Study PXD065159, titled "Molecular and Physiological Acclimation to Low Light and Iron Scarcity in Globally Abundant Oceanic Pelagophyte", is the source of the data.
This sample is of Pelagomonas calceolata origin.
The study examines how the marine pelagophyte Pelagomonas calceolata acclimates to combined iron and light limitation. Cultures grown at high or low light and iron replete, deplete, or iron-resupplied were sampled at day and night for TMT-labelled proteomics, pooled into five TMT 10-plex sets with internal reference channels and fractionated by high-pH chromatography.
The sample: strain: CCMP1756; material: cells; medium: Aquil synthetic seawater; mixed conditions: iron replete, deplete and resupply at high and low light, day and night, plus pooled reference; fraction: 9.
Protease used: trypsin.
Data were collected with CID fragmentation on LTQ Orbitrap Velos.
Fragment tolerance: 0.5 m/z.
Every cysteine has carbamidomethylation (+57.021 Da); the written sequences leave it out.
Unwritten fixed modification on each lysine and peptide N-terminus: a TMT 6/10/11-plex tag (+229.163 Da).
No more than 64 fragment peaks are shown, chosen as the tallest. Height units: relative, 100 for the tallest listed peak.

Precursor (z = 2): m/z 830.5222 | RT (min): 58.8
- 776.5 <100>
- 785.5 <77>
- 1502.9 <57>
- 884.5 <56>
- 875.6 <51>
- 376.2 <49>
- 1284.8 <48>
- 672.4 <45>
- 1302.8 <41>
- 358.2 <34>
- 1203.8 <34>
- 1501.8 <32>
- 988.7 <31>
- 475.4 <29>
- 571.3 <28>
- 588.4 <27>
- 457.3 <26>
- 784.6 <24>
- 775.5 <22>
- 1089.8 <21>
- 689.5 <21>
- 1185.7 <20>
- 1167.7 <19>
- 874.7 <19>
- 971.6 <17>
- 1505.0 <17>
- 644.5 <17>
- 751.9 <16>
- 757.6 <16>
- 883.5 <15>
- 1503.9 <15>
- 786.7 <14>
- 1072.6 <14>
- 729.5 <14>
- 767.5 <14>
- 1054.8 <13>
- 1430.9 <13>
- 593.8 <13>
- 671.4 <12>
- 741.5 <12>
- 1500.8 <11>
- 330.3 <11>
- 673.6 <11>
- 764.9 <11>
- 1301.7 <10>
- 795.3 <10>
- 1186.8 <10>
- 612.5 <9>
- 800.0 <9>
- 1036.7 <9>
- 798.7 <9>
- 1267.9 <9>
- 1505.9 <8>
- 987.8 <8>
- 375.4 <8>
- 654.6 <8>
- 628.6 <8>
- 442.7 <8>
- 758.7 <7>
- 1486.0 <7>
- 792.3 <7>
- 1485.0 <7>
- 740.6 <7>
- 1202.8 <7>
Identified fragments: a1 = 330.3 | b1 = 358.2 | y1 = 376.2 | b2 = 457.3 | y2 = 475.4 | b3 = 571.3 | y3 = 588.4 | a4 = 644.5 | b4-H2O = 654.6 | b4 = 672.4 | b4 13C = 673.6 | y4 = 689.5 | b5-H2O = 767.5 | y5 = 776.5 | b5 = 785.5 | b5 13C = 786.7 | y6 = 875.6 | b6 = 884.5 | b7 = 971.6 | y7 = 988.7 | b8 = 1072.6 | y8 = 1089.8 | b9-H2O = 1167.7 | b9 = 1185.7 | b9 13C = 1186.8 | y9 = 1203.8 | b10 = 1284.8 | y10 = 1302.8
Ranking: {"QVNTLVSTLVK": "99%"}
Molecular formula: C69[13C]8H136N16[15N]2O21
Theoretical neutral mass: 1659.0337 Da
Explained intensity: 65%
Cleavages seen: 10 of 10
Precursor neutral mass: 1659.030 Da
Residues the ladder does not order: none